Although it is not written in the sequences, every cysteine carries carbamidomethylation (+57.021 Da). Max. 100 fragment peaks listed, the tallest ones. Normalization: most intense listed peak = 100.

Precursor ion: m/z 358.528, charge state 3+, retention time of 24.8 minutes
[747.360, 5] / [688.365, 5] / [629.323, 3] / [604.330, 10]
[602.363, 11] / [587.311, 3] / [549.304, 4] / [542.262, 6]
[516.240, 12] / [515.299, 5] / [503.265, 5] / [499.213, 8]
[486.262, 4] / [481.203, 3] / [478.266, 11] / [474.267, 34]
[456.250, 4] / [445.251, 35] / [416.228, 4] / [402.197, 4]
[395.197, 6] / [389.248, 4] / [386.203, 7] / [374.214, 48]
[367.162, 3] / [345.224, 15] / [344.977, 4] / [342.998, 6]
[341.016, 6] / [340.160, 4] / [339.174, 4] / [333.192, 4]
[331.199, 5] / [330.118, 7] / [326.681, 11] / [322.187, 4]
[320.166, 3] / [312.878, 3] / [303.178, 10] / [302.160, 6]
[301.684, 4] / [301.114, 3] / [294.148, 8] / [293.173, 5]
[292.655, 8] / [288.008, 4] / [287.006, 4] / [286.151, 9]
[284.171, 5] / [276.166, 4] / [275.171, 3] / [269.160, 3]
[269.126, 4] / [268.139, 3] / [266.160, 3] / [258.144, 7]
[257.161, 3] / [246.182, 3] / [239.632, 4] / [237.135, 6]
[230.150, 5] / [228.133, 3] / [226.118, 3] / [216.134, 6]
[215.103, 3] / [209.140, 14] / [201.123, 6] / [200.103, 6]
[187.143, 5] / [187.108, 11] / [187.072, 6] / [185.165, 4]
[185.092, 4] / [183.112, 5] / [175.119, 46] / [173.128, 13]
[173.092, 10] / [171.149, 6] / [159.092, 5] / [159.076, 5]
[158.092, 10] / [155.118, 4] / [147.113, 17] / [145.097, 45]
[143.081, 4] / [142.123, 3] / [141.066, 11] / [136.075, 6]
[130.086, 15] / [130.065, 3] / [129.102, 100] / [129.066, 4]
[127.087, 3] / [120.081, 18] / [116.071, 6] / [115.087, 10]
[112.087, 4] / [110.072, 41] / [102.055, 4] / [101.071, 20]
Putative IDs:
1. SKADNLAAQR | 99%
Modified residues: none
Formula: C43H76N16O16
Share of listed intensity explained: 25%
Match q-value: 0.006
Observed mass: 1072.562 Da
Marked peaks: 101.071 imm Q, 112.087 imm R-17, 158.092 y1-17, 175.119 y1, 216.134 b2, 269.160 b3-18, 286.151 y2-17, 301.114 int. ADN, 303.178 y2, 374.214 y3, 386.203 b8^2, 402.197 b4, 445.251 y4, 499.213 b5-17, 516.240 b5, 629.323 b6

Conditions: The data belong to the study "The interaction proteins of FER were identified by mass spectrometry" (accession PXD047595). Sample species: Arabidopsis thaliana. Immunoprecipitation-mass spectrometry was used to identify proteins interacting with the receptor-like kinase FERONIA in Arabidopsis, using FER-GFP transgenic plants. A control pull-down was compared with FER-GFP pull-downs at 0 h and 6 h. Experimental condition: genotype: FER-GFP transgenic; treatment: FER-GFP pull-down. Digestion was done with trypsin. MS/MS on Q Exactive Plus, fragmentation by HCD.